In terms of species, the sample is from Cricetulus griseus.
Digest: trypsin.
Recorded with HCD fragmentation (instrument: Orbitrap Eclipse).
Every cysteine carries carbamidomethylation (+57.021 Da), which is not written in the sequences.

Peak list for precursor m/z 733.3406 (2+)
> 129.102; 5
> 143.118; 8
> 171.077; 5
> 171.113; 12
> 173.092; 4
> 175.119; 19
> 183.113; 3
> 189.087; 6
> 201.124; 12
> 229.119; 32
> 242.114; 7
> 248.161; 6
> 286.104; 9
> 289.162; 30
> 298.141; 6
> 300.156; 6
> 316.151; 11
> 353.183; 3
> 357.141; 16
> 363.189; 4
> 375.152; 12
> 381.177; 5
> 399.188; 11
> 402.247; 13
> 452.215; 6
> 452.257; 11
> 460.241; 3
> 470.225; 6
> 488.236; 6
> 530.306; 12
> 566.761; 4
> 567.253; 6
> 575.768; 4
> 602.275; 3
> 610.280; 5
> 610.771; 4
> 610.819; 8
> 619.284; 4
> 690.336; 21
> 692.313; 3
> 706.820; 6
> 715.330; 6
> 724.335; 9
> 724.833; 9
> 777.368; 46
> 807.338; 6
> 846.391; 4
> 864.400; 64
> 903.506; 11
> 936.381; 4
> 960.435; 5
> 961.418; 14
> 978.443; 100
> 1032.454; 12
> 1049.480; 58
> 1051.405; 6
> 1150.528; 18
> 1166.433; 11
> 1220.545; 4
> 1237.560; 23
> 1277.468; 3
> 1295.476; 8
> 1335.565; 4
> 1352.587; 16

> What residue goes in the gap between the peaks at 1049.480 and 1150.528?
Gap: 101.048 | Match: threonine (T) | Residue mass: 101.048

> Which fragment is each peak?
171.077 int(ST-18) | 173.092 int(TA) | 175.119 y1 | 189.087 int(ST) | 201.124 a2 | 229.119 b2 | 289.162 y2 | 298.141 b3-18 | 316.151 b3 | 375.152 int(DSTA) | 399.188 b4-18 | 402.247 y3 | 460.241 a5 | 470.225 b5-18 | 488.236 b5 | 530.306 y4 | 566.761 y10-18^2 | 567.253 y10-17^2 | 575.768 y10^2 | 602.275 b6 | 610.280 y11-18^2 | 610.771 y11-17^2 | 619.284 y11^2 | 690.336 y5 | 724.335 p-18^2 | 724.833 p-17^2 | 777.368 y6 | 846.391 y7-18 | 864.400 y7 | 936.381 b9 | 960.435 y8-18 | 961.418 y8-17 | 978.443 y8 | 1032.454 y9-17 | 1049.480 y9 | 1150.528 y10 | 1220.545 y11-17 | 1237.560 y11 | 1335.565 y12-17 | 1352.587 y12

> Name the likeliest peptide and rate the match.
IDSTANSSCQINR, 99%

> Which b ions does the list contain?
b2, b3, b5, b6 and b9.

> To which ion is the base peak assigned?
Assignment for m/z 978.443: y8, i.e. the last 8 residues (NSSCQINR), charge 1+.